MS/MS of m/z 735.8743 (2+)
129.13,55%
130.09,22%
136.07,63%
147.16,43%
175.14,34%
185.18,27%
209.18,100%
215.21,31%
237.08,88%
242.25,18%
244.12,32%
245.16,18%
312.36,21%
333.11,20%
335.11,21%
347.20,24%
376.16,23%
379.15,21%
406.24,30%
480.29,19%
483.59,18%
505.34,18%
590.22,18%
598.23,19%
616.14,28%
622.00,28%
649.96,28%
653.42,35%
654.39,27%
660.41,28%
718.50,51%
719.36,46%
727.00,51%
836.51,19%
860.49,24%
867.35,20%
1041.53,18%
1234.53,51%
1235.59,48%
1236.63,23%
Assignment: HVNEMAANVVASTK
Assignment confidence: 99%
Next best: nothing close
Modified residues: none | Chemical formula: C61H103N19O21S | Theoretical neutral mass: 1469.7297 Da | Error: +3.0 ppm | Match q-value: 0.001
Fragment matches:
- 129.13: y1-H2O
- 147.16: y1
- 209.18: a2
- 237.08: b2
- 333.11: b3-H2O
- 335.11: y3
- 406.24: y4
- 480.29: b4
- 505.34: y5
- 718.50: y7
- 727.00: p-H2O++
- 860.49: y9
- 867.35: b8
- 1234.53: y12
- 1235.59: y12 isotope

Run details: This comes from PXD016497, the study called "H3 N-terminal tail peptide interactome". The sample was taken from Xenopus laevis. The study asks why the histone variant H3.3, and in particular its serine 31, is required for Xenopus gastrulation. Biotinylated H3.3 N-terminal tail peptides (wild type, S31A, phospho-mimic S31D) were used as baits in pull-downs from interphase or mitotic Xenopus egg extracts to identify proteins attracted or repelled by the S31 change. Sample details: material: egg extract; extract: biotinylated H3.3 N-terminal tail peptide pull-down, streptavidin beads. Enzymatic digestion was performed using trypsin. Mass spectrometer: Orbitrap Fusion. Fragmentation method: HCD. Fragment m/z values are accurate only to about 0.5.